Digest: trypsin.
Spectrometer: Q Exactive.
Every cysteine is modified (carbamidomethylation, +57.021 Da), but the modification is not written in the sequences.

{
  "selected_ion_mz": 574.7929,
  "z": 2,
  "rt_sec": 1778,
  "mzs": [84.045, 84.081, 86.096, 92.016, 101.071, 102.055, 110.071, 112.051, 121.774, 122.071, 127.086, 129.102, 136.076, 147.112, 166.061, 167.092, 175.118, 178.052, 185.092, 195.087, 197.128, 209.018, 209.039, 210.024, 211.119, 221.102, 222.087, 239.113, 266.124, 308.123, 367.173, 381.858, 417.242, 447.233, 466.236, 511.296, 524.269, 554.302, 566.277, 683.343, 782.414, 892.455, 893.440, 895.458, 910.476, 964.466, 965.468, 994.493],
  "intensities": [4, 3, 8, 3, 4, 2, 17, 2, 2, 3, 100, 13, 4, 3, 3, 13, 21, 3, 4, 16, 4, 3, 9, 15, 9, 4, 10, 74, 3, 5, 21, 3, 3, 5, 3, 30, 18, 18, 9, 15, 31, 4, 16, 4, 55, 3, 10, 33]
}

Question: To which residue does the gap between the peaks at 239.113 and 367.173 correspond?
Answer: The peaks are 128.060 apart, matching glutamine (Q) with residue mass 128.059.

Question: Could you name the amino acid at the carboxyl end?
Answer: Arginine (R).

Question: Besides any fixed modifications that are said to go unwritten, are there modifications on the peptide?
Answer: Negative.

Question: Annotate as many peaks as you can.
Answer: 175.118 y1 +R, 417.242 y3 +LE, 554.302 y4 +H, 683.343 y5 +E, 782.414 y6 +V, 910.476 y7 +Q, 524.269 y8++ +H, 239.113 b2 +TH, 367.173 b3 +Q, 466.236 b4 +V, 892.455 y7-H2O, 893.440 y7-NH3, 447.233 y7-NH3++, 221.102 b2-H2O, 211.119 a2, 566.277 precursor-NH3++, 266.124 int. HQ, 84.045 immonium E-H2O, 86.096 immonium L/I, 101.071 immonium Q, 102.055 immonium E, 110.071 immonium H

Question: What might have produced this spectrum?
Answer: THQVEHLER
Certainty: 99%

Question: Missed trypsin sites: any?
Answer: No site was missed.